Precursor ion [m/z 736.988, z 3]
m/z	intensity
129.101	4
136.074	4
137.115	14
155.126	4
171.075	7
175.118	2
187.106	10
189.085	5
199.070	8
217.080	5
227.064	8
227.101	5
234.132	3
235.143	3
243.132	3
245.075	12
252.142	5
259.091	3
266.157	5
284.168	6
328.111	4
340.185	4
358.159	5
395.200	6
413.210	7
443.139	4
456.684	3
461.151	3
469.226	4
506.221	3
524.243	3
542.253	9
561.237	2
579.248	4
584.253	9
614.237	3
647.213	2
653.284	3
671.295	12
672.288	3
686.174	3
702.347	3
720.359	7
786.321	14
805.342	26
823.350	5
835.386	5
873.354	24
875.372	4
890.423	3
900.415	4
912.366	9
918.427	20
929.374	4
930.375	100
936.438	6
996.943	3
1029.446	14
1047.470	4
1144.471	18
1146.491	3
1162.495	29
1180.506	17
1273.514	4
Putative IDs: {"ESEDK(+8)PEIEDVGSDEEEEK(+8)": "99%"}
Elemental formula: C76[13C]12H137N17[15N]4O44
Theoretical neutral mass: 2207.9412 Da
Source protein: Heat shock protein HSP 90-alpha (HSP90AA1, P07900)
Protein positions: 251-269
Taxon: Homo sapiens
Fragment annotation: 137.115 -> y(1)-H2O; 155.126 -> y(1); 189.085 -> a(2); 199.070 -> b(2)-H2O; 217.080 -> b(2); 227.064 -> int. ED-H2O; 227.101 -> int. PE; 243.132 -> int. EI; 245.075 -> int. ED; 252.142 -> int. DK(+8); 259.091 -> int. EE; 266.157 -> y(2)-H2O; 284.168 -> y(2); 328.111 -> b(3)-H2O; 340.185 -> int. PEI; 358.159 -> int. IED; 395.200 -> y(3)-H2O; 413.210 -> y(3); 443.139 -> b(4)-H2O; 456.684 -> y(8)-H2O++; 461.151 -> b(4); 469.226 -> int. PEIE; 506.221 -> y(9)-H2O++; 524.243 -> y(4)-H2O; 542.253 -> y(4); 579.248 -> b(5)-H2O; 584.253 -> int. PEIED; 653.284 -> y(5)-H2O; 671.295 -> y(5); 672.288 -> y(5) isotope; 786.321 -> y(6); 805.342 -> b(7)-H2O; 823.350 -> b(7); 873.354 -> y(7); 912.366 -> y(8)-H2O; 918.427 -> b(8)-H2O; 930.375 -> y(8); 936.438 -> b(8); 996.943 -> y(17)++; 1029.446 -> y(9); 1047.470 -> b(9)-H2O; 1144.471 -> y(10); 1162.495 -> b(10)-H2O; 1180.506 -> b(10); 1273.514 -> y(11)

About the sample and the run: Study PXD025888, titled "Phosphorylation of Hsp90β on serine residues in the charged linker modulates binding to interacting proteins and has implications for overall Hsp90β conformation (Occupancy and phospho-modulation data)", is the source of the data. The origin of the sample is Homo sapiens. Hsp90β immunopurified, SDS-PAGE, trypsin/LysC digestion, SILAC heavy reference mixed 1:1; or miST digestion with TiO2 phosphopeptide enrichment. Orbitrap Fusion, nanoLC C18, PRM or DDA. Measurements were performed with Orbitrap Fusion as the instrument.